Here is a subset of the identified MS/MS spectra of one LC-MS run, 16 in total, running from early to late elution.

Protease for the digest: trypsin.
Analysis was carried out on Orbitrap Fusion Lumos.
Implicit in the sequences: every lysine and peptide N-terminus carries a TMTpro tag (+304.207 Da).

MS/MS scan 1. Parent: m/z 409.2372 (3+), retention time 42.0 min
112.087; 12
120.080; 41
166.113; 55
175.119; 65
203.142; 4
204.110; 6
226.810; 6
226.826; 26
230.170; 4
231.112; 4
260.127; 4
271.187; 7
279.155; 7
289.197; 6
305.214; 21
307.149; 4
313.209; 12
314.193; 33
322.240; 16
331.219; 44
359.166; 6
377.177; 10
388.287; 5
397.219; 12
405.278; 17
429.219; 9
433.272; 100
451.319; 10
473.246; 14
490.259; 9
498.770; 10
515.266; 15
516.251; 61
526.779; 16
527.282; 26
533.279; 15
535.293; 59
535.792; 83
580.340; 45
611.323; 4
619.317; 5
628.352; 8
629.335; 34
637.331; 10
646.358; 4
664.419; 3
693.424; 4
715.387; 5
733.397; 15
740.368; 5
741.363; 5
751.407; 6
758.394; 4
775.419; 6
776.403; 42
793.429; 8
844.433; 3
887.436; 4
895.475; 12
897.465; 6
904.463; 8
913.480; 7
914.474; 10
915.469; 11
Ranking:
1. QFLSDRR [0.98]
PTMs: only the fixed ones | Formula: C47[13C]7H89N15[15N]2O15 | Bonds covered: 5 of 6
Identified fragments: 433.272 is b1+, 175.119 is y1+, 516.251 is y4-NH3+, 166.113 is y2++, 580.340 is b2+, 331.219 is y2+, 776.403 is y6-NH3+, 120.080 is immonium F, 629.335 is y5-NH3+, 314.193 is y2-NH3+, 305.214 is whole tag, 405.278 is a1+, 533.279 is y4+, 515.266 is y4-H2O+, 112.087 is immonium R-NH3, 313.209 is y2-H2O+, 397.219 is y6++, 895.475 is b5+, 429.219 is y3-NH3+, 793.429 is y6+, 628.352 is y5-H2O+, 775.419 is y6-H2O+, 359.166 is internal SDR, 693.424 is b3+, 646.358 is y5+

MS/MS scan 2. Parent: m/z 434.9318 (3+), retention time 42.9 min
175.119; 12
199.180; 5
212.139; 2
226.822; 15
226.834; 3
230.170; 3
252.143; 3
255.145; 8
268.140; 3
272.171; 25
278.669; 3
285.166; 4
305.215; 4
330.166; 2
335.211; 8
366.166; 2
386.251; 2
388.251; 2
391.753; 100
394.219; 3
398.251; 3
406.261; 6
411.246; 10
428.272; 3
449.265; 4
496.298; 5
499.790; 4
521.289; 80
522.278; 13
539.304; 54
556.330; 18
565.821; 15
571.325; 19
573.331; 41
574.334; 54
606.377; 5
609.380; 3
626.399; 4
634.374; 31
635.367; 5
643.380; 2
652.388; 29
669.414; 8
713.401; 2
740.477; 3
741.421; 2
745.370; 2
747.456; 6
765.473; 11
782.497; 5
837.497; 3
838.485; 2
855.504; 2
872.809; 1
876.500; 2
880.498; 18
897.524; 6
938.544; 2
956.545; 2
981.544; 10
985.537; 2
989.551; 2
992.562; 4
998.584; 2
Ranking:
1. TDLIQRPR [0.99]
PTMs: only the fixed ones | Formula: C50[13C]7H100N16[15N]2O16 | Bonds covered: 7 of 7
Identified fragments: 391.753 is y6++, 521.289 is b2+, 539.304 is y4-NH3+, 634.374 is b3+, 652.388 is y5-NH3+, 272.171 is y2+, 880.498 is y7-NH3+, 556.330 is y4+, 175.119 is y1+, 765.473 is y6-NH3+, 411.246 is y3-NH3+, 335.211 is y5++, 255.145 is y2-NH3+, 669.414 is y5+, 897.524 is y7+, 406.261 is b1+, 747.456 is b4+, 782.497 is y6+, 606.377 is a3+, 449.265 is y7++, 285.166 is internal QR, 305.215 is whole tag, 428.272 is y3+, 278.669 is y4++, 398.251 is internal IQR

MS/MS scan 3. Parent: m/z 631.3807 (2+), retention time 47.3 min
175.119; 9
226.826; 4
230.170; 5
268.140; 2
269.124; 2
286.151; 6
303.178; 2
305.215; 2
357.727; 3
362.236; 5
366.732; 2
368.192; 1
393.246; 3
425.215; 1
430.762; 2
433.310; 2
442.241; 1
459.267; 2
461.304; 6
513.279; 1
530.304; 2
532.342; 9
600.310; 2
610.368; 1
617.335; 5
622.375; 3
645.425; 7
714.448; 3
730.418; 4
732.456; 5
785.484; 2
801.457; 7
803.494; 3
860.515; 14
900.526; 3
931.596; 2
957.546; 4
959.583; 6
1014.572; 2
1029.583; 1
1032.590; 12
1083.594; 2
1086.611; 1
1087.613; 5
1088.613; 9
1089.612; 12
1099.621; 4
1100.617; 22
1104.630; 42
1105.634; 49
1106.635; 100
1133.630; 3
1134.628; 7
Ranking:
1. GVALSAGVQR [0.99]
PTMs: only the fixed ones | Formula: C48[13C]7H97N15[15N]2O16 | Bonds covered: 9 of 9
Identified fragments: 860.515 is b7+, 175.119 is y1+, 532.342 is b3+, 645.425 is b4+, 801.457 is y8+, 461.304 is b2+, 959.583 is b8+, 286.151 is y2-NH3+, 362.236 is b1+, 732.456 is b5+, 617.335 is y6+, 730.418 is y7+, 803.494 is b6+, 900.526 is y9+, 714.448 is b5-H2O+, 622.375 is p-H2O++, 530.304 is y5+, 459.267 is y4+, 433.310 is a2+, 785.484 is b6-H2O+, 305.215 is whole tag, 303.178 is y2+, 600.310 is y6-NH3+, 442.241 is y4-NH3+, 513.279 is y5-NH3+

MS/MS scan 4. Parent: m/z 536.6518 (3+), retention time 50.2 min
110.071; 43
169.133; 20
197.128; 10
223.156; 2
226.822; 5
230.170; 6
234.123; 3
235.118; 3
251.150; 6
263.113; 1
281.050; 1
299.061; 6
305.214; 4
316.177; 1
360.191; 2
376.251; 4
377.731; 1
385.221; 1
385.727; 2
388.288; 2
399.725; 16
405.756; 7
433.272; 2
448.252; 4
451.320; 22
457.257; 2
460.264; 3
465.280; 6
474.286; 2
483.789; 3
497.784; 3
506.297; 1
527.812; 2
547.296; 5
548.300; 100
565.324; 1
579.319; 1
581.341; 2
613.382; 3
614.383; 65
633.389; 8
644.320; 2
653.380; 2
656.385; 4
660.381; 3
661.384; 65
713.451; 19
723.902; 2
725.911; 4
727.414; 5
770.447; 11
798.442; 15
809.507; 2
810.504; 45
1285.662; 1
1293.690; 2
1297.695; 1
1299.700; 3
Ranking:
1. AGDIHPVYK [0.99]
PTMs: only the fixed ones | Formula: C62[13C]14H120N14[15N]4O19 | Bonds covered: 8 of 8
Identified fragments: 548.300 is b3+, 614.383 is y2+, 661.384 is b4+, 810.504 is y4+, 110.071 is immonium H, 451.320 is y1+, 169.133 is internal PV-CO, 713.451 is y3+, 399.725 is b5++, 798.442 is b5+, 770.447 is a5+, 197.128 is internal PV, 633.389 is a4+, 405.756 is y4++, 251.150 is internal IH, 305.214 is whole tag, 376.251 is b1+, 448.252 is b6++, 235.118 is internal HP, 497.784 is b7++, 360.191 is internal PVY, 433.272 is b2+, 223.156 is internal IH-CO, 474.286 is y5++, 579.319 is b8++

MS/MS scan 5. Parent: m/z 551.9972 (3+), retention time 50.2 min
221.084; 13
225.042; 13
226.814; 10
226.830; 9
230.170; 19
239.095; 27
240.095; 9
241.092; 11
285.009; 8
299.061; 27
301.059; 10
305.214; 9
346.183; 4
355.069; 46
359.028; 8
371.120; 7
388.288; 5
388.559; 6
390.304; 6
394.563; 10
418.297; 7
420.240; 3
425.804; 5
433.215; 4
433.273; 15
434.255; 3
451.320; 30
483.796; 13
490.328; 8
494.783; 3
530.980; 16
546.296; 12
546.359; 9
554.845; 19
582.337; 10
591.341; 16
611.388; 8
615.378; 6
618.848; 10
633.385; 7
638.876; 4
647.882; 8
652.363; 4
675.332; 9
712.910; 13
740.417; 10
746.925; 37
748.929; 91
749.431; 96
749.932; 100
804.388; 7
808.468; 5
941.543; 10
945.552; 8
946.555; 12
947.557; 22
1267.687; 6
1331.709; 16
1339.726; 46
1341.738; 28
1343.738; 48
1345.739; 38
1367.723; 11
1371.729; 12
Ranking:
1. IKEELSNGR [0.90]
PTMs: only the fixed ones | Formula: C59[13C]14H126N16[15N]4O22 | Bonds covered: 6 of 8
Identified fragments: 554.845 is b4++, 546.296 is y5+, 618.848 is y8++, 305.214 is whole tag, 611.388 is b5++, 490.328 is b3++, 804.388 is y7+, 418.297 is b1+, 390.304 is a1+, 425.804 is b2++, 433.215 is y4+, 346.183 is y3+

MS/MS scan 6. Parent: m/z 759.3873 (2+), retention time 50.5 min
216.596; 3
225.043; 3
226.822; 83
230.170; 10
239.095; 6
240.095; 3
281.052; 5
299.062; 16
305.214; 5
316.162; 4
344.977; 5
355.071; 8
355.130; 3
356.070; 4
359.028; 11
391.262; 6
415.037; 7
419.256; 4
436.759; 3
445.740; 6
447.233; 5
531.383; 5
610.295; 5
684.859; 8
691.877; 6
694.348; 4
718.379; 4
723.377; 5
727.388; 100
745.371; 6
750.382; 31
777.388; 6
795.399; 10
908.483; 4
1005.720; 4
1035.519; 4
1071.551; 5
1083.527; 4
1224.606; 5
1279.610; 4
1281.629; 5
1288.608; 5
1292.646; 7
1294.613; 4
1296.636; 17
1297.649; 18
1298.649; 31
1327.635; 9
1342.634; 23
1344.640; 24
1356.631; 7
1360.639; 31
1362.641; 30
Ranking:
1. NM[+15.9949]QTLYNTGR [0.90]
PTMs: oxidation on M2 | Formula: C57[13C]7H105N17[15N]2O21S | Bonds covered: 5 of 9
Identified fragments: 727.388 is p-CH4SO++, 750.382 is p-H2O++, 795.399 is b4+, 777.388 is b4-H2O+, 391.262 is a1+, 1071.551 is b6+, 723.377 is y6+, 447.233 is y4+, 305.214 is whole tag, 610.295 is y5+, 419.256 is b1+, 908.483 is b5+, 694.348 is b3+, 316.162 is y3-NH3+, 1035.519 is y9-CH4SO+

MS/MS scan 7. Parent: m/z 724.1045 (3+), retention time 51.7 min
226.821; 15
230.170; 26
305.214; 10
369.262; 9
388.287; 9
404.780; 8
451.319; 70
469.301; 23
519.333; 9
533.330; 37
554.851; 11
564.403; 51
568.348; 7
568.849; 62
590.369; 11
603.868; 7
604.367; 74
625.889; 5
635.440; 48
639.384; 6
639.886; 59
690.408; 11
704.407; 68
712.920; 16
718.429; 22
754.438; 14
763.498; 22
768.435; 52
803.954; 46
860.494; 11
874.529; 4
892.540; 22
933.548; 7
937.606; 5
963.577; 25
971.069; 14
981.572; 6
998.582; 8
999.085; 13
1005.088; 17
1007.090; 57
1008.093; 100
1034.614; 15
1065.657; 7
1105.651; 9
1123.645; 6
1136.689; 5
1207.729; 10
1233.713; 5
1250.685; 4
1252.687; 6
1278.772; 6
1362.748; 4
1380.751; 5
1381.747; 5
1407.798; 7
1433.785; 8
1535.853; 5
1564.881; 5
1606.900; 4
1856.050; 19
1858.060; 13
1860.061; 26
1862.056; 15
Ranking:
1. KAEQAAAEQALK [0.99]
PTMs: only the fixed ones | Formula: C77[13C]21H167N19[15N]6O28 | Bonds covered: 11 of 11
Identified fragments: 604.367 is b6++, 451.319 is y1+, 704.407 is b8++, 568.849 is b5++, 639.886 is b7++, 768.435 is b9++, 564.403 is y2+, 635.440 is y3+, 803.954 is b10++, 533.330 is b4++, 963.577 is y6+, 469.301 is b3++, 892.540 is y5+, 763.498 is y4+, 718.429 is p-NH3+++, 1034.614 is y7+, 860.494 is b11++, 305.214 is whole tag, 1207.729 is b6+, 369.262 is b1++, 1105.651 is y8+, 1433.785 is y11+, 404.780 is b2++, 1407.798 is b8+, 1065.657 is b4+, 1278.772 is b7+, 1136.689 is b5+, 1535.853 is b9+, 1233.713 is y9+, 1362.748 is y10+, 874.529 is y5-H2O+, 1606.900 is b10+

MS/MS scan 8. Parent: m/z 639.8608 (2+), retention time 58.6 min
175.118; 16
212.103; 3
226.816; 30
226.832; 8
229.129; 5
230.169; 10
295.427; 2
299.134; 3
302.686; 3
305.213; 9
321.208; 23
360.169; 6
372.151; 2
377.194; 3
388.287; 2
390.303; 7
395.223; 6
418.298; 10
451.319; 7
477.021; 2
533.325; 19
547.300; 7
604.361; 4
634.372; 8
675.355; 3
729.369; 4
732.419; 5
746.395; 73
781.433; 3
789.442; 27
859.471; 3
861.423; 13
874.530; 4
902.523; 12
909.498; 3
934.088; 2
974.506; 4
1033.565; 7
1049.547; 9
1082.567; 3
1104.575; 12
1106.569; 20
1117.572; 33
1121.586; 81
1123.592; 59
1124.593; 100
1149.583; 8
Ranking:
1. LDAQGIMAR [0.99]
PTMs: only the fixed ones | Formula: C48[13C]7H96N14[15N]2O16S | Bonds covered: 8 of 8
Identified fragments: 746.395 is y7+, 789.442 is b5+, 533.325 is b2+, 175.118 is y1+, 861.423 is y8+, 902.523 is b6+, 418.298 is b1+, 305.213 is whole tag, 1033.565 is b7+, 390.303 is a1+, 547.300 is y5+, 360.169 is y3-NH3+, 732.419 is b4+, 229.129 is y2-NH3+, 874.530 is a6+, 729.369 is y7-NH3+, 604.361 is b3+, 377.194 is y3+, 675.355 is y6+, 372.151 is internal DAQG

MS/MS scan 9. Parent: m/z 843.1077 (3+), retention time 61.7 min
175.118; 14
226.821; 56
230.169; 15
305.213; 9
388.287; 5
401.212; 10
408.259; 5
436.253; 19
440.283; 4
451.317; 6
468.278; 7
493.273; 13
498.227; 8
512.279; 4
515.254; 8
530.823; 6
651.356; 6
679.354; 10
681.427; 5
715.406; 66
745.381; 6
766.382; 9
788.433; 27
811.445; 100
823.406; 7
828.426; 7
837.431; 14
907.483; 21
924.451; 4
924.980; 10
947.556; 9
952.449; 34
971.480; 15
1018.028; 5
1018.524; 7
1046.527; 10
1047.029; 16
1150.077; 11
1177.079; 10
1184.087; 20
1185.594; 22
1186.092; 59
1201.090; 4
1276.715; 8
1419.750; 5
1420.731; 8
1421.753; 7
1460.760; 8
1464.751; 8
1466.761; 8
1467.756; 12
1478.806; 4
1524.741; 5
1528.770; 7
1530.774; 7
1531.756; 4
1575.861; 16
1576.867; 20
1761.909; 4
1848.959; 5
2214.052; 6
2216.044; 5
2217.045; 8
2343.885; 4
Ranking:
1. MGWSGEPTTSELKNPER [0.99]
PTMs: only the fixed ones | Formula: C97[13C]14H177N25[15N]4O35S | Bonds covered: 13 of 16
Identified fragments: 952.449 is b6+, 788.433 is y11++, 1576.867 is y11+ isotope, 436.253 is b1+, 1047.029 is y16++ isotope, 1575.861 is y11+, 837.431 is p-NH3+++, 175.118 is y1+, 493.273 is b2+, 679.354 is b3+, 924.980 is y14++, 401.212 is y3+, 1046.527 is y16++, 947.556 is y5+, 305.213 is whole tag, 766.382 is b4+, 1276.715 is y8+, 515.254 is y4+, 498.227 is y4-NH3+, 823.406 is b5+, 1018.524 is y15++ isotope, 651.356 is a3+, 530.823 is y6++, 408.259 is a1+, 1018.028 is y15++, 1848.959 is y14+, 1478.806 is y10+, 924.451 is a6+, 1761.909 is y13+

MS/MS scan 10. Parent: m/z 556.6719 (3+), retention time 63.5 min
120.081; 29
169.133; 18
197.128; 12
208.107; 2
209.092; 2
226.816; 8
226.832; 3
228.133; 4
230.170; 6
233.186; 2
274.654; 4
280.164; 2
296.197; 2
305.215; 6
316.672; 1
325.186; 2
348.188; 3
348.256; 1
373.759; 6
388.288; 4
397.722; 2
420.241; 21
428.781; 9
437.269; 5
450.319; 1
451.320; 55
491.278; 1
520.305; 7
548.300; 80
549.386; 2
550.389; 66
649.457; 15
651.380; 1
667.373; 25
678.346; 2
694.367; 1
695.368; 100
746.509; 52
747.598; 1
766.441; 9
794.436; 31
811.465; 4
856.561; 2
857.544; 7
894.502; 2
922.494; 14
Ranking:
1. DQFVQPVVK [0.99]
PTMs: only the fixed ones | Formula: C65[13C]14H128N14[15N]4O20 | Bonds covered: 8 of 8
Identified fragments: 695.368 is b3+, 548.300 is b2+, 550.389 is y2+, 451.320 is y1+, 746.509 is y4+, 794.436 is b4+, 120.081 is immonium F, 667.373 is a3+, 420.241 is b1+, 169.133 is internal PV-CO, 649.457 is y3+, 922.494 is b5+, 197.128 is internal PV, 766.441 is a4+, 857.544 is y5-NH3+, 520.305 is a2+, 373.759 is y4++, 305.215 is whole tag, 228.133 is internal VQ, 894.502 is a5+, 296.197 is internal PVV, 678.346 is b3-NH3+, 325.186 is internal VQP

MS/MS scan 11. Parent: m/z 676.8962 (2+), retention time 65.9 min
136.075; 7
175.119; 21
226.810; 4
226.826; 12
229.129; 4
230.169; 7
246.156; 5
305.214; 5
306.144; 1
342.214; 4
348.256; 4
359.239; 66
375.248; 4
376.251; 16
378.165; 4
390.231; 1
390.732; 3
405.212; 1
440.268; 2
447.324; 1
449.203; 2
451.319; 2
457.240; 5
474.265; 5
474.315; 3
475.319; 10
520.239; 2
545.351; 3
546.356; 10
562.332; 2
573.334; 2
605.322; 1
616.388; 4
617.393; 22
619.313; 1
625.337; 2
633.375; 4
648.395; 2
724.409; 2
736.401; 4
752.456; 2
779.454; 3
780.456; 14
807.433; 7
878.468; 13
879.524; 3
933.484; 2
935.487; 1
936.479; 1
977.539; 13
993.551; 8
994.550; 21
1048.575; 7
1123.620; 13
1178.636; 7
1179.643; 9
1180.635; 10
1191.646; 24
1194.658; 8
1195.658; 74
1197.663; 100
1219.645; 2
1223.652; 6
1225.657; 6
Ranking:
1. AVAAYVDIAR [0.99]
PTMs: only the fixed ones | Formula: C55[13C]7H102N14[15N]2O17 | Bonds covered: 9 of 9
Identified fragments: 359.239 is y3+, 617.393 is b4+, 175.119 is y1+, 994.550 is b7+, 376.251 is b1+, 780.456 is b5+, 977.539 is y9+, 878.468 is y8+, 546.356 is b3+, 475.319 is b2+, 807.433 is y7+, 136.075 is immonium Y, 246.156 is y2+, 305.214 is whole tag, 457.240 is y4-NH3+, 474.265 is y4+, 378.165 is internal YVD, 348.256 is a1+, 229.129 is y2-NH3+, 736.401 is y6+, 342.214 is y3-NH3+, 879.524 is b6+, 573.334 is y5+, 449.203 is internal AYVD, 752.456 is a5+, 405.212 is internal VAAY, 447.324 is a2+, 306.144 is internal AAY

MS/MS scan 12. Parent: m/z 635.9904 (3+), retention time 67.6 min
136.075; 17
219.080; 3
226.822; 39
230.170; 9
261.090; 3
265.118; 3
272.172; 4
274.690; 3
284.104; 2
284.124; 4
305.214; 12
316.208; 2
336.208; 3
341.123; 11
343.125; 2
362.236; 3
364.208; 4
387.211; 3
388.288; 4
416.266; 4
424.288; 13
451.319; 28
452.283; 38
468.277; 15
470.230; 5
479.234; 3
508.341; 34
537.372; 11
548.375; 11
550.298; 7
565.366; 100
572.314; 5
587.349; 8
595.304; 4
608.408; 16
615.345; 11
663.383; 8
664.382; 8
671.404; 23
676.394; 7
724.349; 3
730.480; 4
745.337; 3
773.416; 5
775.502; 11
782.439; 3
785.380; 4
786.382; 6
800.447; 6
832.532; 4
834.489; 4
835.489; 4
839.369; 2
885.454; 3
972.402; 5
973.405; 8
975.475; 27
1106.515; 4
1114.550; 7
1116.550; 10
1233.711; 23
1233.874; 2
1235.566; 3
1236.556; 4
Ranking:
1. YFGTSDMEYGK [0.99]
PTMs: only the fixed ones | Formula: C74[13C]14H130N14[15N]4O26S | Bonds covered: 8 of 10
Identified fragments: 508.341 is y2+, 451.319 is y1+, 975.475 is b6+, 671.404 is y3+, 136.075 is immonium Y, 468.277 is b1+, 305.214 is whole tag, 615.345 is b2+, 587.349 is a2+, 800.447 is y4+, 773.416 is b4+, 1106.515 is b7+, 1235.566 is b8+, 782.439 is y4-H2O+, 336.208 is y3++

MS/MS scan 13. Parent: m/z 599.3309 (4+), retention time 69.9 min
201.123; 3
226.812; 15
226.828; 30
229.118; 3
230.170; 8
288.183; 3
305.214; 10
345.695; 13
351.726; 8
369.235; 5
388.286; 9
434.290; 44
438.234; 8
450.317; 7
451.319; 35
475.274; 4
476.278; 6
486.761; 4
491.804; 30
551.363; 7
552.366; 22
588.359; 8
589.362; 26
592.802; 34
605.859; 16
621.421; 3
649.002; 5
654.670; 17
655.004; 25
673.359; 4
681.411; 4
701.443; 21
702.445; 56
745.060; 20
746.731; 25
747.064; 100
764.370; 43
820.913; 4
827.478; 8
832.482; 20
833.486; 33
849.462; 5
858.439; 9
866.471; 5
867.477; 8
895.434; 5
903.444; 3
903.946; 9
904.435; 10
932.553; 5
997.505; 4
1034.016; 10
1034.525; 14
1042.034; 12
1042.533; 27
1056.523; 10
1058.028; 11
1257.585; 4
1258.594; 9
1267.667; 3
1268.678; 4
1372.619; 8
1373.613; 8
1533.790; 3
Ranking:
1. GGRDQGPPDLDDIFRK [0.99]
PTMs: only the fixed ones | Formula: C92[13C]14H170N26[15N]4O32 | Bonds covered: 9 of 15
Identified fragments: 434.290 is y4++, 764.370 is b12++, 451.319 is y1+, 592.802 is b9++, 491.804 is y5++, 605.859 is y7++, 345.695 is b4++, 305.214 is whole tag, 858.439 is b6-NH3+, 438.234 is b6++, 369.235 is y3-NH3++, 486.761 is b7++, 820.913 is b13++, 673.359 is b4-NH3+, 288.183 is b3++

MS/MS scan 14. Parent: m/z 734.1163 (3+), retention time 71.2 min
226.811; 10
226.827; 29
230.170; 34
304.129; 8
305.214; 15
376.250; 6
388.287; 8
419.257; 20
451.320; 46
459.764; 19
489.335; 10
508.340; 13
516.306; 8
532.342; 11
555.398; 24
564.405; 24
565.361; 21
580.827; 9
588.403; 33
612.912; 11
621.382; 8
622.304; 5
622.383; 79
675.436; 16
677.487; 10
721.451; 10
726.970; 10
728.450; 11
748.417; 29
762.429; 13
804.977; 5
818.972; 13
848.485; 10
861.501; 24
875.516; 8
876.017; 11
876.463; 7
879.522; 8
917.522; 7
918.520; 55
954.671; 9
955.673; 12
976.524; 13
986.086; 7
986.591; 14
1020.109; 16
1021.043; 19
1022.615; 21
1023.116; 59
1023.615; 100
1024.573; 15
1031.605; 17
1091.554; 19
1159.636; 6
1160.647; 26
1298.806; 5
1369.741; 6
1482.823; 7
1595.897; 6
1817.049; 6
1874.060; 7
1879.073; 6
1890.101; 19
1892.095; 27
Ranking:
1. NITDIDDKIIK [0.99]
PTMs: only the fixed ones | Formula: C80[13C]21H173N17[15N]6O29 | Bonds covered: 9 of 10
Identified fragments: 451.320 is y1+, 748.417 is b4+, 555.398 is y4++, 564.405 is y2+, 861.501 is b5+, 419.257 is b1+, 1091.554 is b7+, 305.214 is whole tag, 818.972 is b9++, 762.429 is b8++, 976.524 is b6+, 532.342 is b2+, 876.017 is b10++ isotope, 612.912 is y5++, 726.970 is y7++, 677.487 is y3+, 875.516 is b10++

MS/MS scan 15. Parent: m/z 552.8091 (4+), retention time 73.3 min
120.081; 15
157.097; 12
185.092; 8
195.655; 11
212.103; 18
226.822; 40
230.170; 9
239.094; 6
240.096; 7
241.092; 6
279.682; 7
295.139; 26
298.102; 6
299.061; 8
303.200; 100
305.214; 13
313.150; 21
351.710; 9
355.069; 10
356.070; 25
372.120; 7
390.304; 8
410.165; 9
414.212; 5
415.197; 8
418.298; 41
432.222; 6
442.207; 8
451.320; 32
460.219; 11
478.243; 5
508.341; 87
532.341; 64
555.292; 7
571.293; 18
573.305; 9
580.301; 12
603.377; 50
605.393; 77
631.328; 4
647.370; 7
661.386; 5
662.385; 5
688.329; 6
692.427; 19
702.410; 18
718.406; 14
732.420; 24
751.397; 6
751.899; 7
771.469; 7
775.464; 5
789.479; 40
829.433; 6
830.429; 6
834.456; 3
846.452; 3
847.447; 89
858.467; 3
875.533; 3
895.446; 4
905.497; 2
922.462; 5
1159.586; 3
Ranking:
1. INAEDPNTFLPSPGK [0.99]
PTMs: only the fixed ones | Formula: C87[13C]14H160N20[15N]4O30 | Bonds covered: 11 of 14
Identified fragments: 303.200 is y3++, 847.447 is b5+, 508.341 is y2+, 605.393 is y3+, 532.341 is b2+, 603.377 is b3+, 418.298 is b1+, 789.479 is y5+, 451.320 is y1+, 295.139 is internal PNT-H2O, 732.420 is b4+, 313.150 is internal PNT, 692.427 is y4+, 212.103 is internal PN, 120.081 is immonium F, 305.214 is whole tag, 157.097 is internal PS-CO, 460.219 is internal PNTF, 573.305 is internal PNTFL, 390.304 is a1+, 185.092 is internal PS, 771.469 is y5-H2O+, 829.433 is b5-H2O+, 1159.586 is b8+

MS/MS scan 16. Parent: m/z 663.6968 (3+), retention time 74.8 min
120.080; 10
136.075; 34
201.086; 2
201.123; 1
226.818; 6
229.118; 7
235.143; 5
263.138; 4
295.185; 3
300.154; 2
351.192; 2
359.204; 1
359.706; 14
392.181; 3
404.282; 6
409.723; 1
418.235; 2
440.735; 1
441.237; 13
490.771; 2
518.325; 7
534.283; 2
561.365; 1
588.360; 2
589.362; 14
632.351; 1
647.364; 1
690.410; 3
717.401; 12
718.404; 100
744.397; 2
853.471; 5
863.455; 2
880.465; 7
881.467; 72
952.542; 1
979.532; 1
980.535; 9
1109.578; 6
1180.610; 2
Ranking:
1. NDIAM[+15.9949]GPLINAAALER [0.90]
PTMs: oxidation on M5 | Formula: C79[13C]7H146N22[15N]2O27S | Bonds covered: 4 of 15
Identified fragments: 718.404 is b4+, 690.410 is a4+, 744.397 is y7+, 300.154 is internal DIA, 534.283 is b2+, 647.364 is b3+, 952.542 is y9-H2O+